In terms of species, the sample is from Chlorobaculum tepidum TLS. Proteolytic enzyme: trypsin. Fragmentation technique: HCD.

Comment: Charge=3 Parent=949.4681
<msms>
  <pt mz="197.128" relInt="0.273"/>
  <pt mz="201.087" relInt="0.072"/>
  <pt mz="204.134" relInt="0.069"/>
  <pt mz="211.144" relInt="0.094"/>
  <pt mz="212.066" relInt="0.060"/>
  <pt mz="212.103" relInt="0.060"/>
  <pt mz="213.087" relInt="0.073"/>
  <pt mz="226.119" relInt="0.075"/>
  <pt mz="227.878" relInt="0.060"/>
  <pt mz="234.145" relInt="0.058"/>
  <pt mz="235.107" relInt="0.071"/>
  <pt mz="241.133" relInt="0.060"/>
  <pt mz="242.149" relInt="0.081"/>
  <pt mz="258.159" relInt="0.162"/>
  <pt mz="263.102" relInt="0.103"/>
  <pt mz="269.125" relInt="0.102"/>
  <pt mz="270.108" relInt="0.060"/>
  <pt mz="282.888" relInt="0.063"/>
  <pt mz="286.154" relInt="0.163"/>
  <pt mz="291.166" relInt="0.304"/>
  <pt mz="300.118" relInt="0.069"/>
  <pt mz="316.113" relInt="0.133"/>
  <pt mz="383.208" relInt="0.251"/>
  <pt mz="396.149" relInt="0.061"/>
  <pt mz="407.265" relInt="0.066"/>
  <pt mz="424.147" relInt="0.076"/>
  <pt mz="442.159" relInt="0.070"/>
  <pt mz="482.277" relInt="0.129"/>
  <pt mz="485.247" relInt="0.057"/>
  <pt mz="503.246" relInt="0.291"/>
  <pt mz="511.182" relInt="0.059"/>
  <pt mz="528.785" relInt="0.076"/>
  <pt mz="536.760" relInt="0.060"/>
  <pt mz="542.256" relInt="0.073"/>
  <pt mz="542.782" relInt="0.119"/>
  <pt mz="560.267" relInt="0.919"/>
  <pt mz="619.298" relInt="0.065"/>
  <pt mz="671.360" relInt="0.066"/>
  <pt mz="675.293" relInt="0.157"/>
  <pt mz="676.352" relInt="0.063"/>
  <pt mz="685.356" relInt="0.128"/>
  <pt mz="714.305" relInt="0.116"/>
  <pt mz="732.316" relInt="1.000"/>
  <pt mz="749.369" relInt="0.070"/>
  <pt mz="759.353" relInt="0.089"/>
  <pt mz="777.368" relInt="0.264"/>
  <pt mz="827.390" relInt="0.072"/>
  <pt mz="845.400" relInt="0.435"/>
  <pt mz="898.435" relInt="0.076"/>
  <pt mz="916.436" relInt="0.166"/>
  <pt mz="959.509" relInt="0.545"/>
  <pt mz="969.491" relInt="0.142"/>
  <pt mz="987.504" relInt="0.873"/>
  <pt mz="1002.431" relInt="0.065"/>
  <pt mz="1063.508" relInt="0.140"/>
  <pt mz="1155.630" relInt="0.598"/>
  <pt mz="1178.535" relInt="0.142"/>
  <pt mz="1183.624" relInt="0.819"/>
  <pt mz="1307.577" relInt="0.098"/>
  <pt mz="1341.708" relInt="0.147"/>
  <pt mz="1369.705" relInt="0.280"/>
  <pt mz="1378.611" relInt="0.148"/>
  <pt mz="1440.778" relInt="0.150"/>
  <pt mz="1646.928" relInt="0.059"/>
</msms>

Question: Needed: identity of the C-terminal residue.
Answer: The residue is lysine (K).

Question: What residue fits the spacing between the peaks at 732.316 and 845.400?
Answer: With a residue mass of 113.084, leucine or isoleucine (L/I) matches the gap of 113.084.

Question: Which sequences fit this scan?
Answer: ERFWGTPLPVWVAEDFAIGDGPDSGK (99%)

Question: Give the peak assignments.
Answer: 204.134 = y2 +GK, 291.166 = y3 +S, 503.246 = y5 +PD, 560.267 = y6 +G, 675.293 = y7 +D, 732.316 = y8 +G, 845.400 = y9 +I, 916.436 = y10 +A, 1063.508 = y11 +F, 1178.535 = y12 +D, 1307.577 = y13 +E, 1378.611 = y14 +A, 286.154 = b2 +ER, 619.298 = b4 +FW, 777.368 = b6 +GT, 987.504 = b8 +PL, 542.782 = b9^2+ +P, 1183.624 = b10 +V, 1369.705 = b11 +W, 685.356 = b11^2+, 542.256 = y6-H2O, 714.305 = y8-H2O, 827.390 = y9-H2O, 898.435 = y10-H2O, 269.125 = b2-NH3, 759.353 = b6-H2O, 969.491 = b8-H2O, 485.247 = b8-H2O^2+, 676.352 = b11-H2O^2+, 258.159 = a2, 749.369 = a6, 959.509 = a8, 1155.630 = a10, 1341.708 = a11, 197.128 = PV internal, 201.087 = AE internal, 211.144 = PL internal, 213.087 = PD internal, 235.107 = DF-CO internal, 242.149 = AIG internal, 263.102 = DF internal, 270.108 = DGP internal, 300.118 = PDS internal, 316.113 = AED internal, 383.208 = PVW internal, 407.265 = PLPV internal, 482.277 = PVWV internal

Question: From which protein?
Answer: Isoleucine--tRNA ligase (ileS, Q8KFL5), residues 462 to 487.

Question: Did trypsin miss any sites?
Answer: Yes; the enzyme missed 1, after R2.

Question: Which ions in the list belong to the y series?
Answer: y2, y3, y5, y6, y7, y8, y9, y10, y11, y12, y13 and y14.

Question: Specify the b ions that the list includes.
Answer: b2, b4, b6, b8, b9, b10 and b11.